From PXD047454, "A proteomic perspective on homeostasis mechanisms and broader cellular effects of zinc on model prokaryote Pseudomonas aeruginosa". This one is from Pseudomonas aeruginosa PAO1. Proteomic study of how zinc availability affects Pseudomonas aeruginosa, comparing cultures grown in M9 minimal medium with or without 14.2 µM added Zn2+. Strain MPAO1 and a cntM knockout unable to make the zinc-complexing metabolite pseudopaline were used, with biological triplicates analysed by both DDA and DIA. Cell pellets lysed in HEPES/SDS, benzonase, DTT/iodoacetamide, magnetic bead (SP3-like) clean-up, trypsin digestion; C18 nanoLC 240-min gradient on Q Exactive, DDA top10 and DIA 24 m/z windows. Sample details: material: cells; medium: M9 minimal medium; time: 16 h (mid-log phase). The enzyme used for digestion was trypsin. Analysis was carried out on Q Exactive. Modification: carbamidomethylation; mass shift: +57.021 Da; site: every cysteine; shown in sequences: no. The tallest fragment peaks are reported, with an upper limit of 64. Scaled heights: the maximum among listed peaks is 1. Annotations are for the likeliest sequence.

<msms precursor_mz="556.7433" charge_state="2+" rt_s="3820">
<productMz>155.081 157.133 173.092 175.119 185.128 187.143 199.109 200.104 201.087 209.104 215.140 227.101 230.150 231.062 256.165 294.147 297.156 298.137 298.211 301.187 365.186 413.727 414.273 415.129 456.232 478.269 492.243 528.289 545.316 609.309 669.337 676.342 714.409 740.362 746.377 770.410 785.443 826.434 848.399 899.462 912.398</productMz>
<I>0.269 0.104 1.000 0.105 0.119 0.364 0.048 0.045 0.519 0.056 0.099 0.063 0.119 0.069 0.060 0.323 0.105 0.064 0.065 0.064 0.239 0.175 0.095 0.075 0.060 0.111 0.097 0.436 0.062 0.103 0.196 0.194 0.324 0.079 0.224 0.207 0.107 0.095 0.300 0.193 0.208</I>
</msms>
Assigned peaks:
* 173.092 = a2
* 201.087 = b2
* 294.147 = y2
* 848.399 = y8-CH4SO
* 365.186 = y3
* 912.398 = y8
* 230.150 = y2-CH4SO
* 478.269 = y4
* 609.309 = y5
* 414.273 = y4-CH4SO
* 301.187 = y3-CH4SO
Assignment: AEGDMMLAM[+15.9949]K, probability 99%
Molecular formula: C44H77N11O16S3 | Calculated monoisotopic mass: 1111.4712 Da | Share of listed intensity explained: 43% | Cleavages seen: 5 of 9 | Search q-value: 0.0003 | Source protein: SCP2 domain-containing protein (PA1830, Q9I2R5) | Neutral mass: 1111.472 Da